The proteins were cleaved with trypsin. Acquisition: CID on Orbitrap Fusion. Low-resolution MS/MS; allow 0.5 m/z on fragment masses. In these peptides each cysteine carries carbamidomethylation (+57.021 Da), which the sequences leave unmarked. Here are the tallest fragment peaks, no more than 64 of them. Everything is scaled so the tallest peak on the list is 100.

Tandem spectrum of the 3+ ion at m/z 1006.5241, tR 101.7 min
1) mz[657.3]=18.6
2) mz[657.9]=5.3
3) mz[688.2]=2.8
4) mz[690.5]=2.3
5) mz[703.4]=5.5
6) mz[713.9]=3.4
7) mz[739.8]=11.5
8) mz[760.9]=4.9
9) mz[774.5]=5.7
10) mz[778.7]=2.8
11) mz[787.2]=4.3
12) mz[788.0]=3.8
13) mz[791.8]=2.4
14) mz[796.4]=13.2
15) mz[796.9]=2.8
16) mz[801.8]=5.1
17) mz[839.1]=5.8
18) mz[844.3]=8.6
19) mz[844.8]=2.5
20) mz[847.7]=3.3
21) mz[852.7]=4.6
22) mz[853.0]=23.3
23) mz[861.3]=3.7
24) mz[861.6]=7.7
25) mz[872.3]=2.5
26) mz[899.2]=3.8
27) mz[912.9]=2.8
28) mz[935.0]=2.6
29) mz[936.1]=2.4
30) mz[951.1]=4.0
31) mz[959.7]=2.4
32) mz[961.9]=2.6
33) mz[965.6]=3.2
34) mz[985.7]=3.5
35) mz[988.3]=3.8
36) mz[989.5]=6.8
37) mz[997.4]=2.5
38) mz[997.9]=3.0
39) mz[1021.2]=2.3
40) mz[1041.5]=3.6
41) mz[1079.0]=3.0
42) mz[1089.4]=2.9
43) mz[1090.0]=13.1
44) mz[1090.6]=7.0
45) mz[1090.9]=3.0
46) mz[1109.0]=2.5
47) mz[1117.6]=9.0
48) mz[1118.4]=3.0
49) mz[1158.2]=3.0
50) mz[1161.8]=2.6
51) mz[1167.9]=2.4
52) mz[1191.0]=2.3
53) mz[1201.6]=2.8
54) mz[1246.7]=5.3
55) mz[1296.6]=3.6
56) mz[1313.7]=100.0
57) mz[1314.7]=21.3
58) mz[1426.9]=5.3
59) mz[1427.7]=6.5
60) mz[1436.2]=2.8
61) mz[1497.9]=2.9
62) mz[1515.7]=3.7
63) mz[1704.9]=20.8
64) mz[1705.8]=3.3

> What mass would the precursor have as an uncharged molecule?
M = (m/z − 1.00728) × 3 = 3016.550 Da.

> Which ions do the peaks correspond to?
| m/z | ion |
|---|---|
| 657.3 | y13^2 |
| 703.4 | y7 |
| 760.9 | b14^2 |
| 774.5 | y8 |
| 796.4 | b15^2 |
| 844.3 | b16-H2O^2 or b16-NH3^2 |
| 853.0 | b16^2 |
| 861.6 | y9 |
| 959.7 | b9 |
| 989.5 | y10 |
| 1117.6 | y11 |
| 1118.4 | y11 M+1 |
| 1158.2 | b22^2 |
| 1201.6 | b23^2 |
| 1246.7 | b12 |
| 1313.7 | y13 |
| 1426.9 | y14 |
| 1497.9 | y15 |
| 1704.9 | b16 |
| 1705.8 | b16 M+1 |

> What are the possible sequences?
#1 ILNPHLLASASENCALPVQQSASLLDGAK, very strong, 99%

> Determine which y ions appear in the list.
y7, y8, y9, y10, y11, y13, y14 and y15.

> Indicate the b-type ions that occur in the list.
b9, b12, b14, b15, b16, b22 and b23.